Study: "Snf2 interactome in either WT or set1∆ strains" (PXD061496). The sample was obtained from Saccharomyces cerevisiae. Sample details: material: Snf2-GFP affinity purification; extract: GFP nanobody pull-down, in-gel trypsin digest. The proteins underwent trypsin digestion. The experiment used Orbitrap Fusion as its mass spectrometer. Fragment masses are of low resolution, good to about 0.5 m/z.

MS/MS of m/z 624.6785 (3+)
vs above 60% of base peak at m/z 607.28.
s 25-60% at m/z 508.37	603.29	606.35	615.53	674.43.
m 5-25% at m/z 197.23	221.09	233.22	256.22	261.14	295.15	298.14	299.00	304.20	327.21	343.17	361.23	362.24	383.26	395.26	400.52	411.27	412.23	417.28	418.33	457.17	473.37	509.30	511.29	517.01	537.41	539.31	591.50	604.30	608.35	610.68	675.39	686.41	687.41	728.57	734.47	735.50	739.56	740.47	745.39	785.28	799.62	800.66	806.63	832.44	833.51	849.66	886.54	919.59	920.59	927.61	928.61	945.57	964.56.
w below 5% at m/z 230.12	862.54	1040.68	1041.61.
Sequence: IFTPNLLQISAAE[Carbamidomethyl]LER [0.75]; alternatively IFTPNLLQISAAELE[Carbamidomethyl]R [0.10]
Species: Saccharomyces cerevisiae; Observed mass: 1871.014 Da
Fragment matches (first sequence): 233.22 = a2, 261.14 = b2, 304.20 = y2, 417.28 = y3, 418.33 = y3 13C, 473.37 = y8^2, 537.41 = y9^2, 603.29 = y4, 674.43 = y5, 675.39 = y5 13C, 686.41 = b6, 687.41 = b6 13C, 728.57 = b13^2, 745.39 = y6, 785.28 = b14^2, 799.62 = b7, 800.66 = b7 13C, 806.63 = y14^2, 832.44 = y7, 833.51 = y7 13C, 849.66 = b15^2, 927.61 = b8, 928.61 = b8 13C, 945.57 = y8, 1040.68 = b9